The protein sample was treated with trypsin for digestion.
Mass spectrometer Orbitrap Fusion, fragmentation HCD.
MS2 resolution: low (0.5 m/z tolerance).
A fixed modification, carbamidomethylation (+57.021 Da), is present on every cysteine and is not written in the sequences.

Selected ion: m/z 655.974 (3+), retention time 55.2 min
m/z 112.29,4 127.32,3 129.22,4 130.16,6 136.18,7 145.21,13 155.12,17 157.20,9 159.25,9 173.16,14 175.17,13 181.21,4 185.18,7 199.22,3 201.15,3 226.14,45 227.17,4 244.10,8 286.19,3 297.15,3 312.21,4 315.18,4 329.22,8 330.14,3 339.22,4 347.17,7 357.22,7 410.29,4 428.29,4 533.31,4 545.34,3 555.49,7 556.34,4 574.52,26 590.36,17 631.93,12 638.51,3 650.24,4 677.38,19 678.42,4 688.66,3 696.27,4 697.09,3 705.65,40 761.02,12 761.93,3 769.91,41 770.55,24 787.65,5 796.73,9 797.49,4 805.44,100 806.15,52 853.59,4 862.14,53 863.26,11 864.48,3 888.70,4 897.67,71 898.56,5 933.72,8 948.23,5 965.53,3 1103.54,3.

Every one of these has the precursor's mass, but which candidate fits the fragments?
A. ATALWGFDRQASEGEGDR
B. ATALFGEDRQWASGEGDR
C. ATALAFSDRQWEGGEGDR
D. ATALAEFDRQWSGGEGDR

D: ATALAEFDRQWSGGEGDR. b and y ions matched: 12 for A, 13 for B, 17 for C and 22 for D.

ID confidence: secure, 99%
Fragment annotation: 145.21 a2+, 155.12 b2-H2O+, 157.20 y1-H2O+, 159.25 immonium W, 173.16 b2+, 175.17 y1+, 226.14 b3-H2O+, 244.10 b3+, 329.22 y3-H2O+ or a4+, 347.17 y3+, 357.22 b4+, 428.29 b5+, 533.31 y5+, 574.52 y10++, 590.36 y6+, 631.93 y11++, 677.38 y7+, 678.42 y7+ M+1, 705.65 y12++, 761.02 y13-H2O++, 769.91 y13++, 796.73 y14-H2O++ or y14-NH3++, 805.44 y14++, 862.14 y15++, 897.67 y16++, 948.23 y17++, 1103.54 b10+